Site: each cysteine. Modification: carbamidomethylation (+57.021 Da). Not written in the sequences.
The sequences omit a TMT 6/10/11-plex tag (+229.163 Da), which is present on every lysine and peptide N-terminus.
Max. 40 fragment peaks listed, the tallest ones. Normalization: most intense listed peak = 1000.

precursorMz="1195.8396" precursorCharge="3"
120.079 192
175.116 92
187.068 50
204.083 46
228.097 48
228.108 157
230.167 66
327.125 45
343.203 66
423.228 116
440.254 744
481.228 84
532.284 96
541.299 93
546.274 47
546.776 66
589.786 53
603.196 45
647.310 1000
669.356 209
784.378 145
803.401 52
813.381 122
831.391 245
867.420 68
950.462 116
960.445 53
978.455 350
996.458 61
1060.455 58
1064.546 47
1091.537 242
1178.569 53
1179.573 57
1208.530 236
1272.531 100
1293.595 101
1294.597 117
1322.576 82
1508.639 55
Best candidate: SQSDPSFLSDSSATSTDAGENPDEM(+15.99)DQTPPAR - highly likely, 90%
Modifications: oxidation on M25
Error: -15.8 ppm
Share of listed intensity explained: 90%
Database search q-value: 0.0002
Protein: Phosphatase and actin regulator 3 (Phactr3, Q8BYK5)
Taxon: Mus musculus
Measured neutral mass: 3584.497 Da
Residues the ladder does not order: S1-S3, P5-S6, S11-N21, P22-D23, E24-M25, P30-A31
Peaks accounted for: F immonium = 120.079, y1 = 175.116, int(DA) = 187.068, tag ion = 230.167, int(NPD) = 327.125, y3 = 343.203, y4-NH3 = 423.228, y4 = 440.254, b3 = 532.284, y5 = 541.299, b4 = 647.310, y6 = 669.356, y7 = 784.378, a6 = 803.401, b6-H2O = 813.381, b6 = 831.391, y8-CH4SO = 867.420, a7 = 950.462, b7-H2O = 960.445, b7 = 978.455, y9-CH4SO = 996.458, y9 = 1060.455, b8 = 1091.537, b9 = 1178.569, b9 13C = 1179.573, y11-CH4SO = 1208.530, y11 = 1272.531, b10 = 1293.595, b10 13C = 1294.597, y12-CH4SO = 1322.576, y14-CH4SO = 1508.639

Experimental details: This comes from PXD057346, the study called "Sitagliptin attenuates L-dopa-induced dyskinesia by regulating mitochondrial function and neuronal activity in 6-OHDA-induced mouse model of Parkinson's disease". Biological source: Mus musculus. Digestion protease: trypsin. Fragment spectra were generated by HCD and measured on Orbitrap Exploris 240.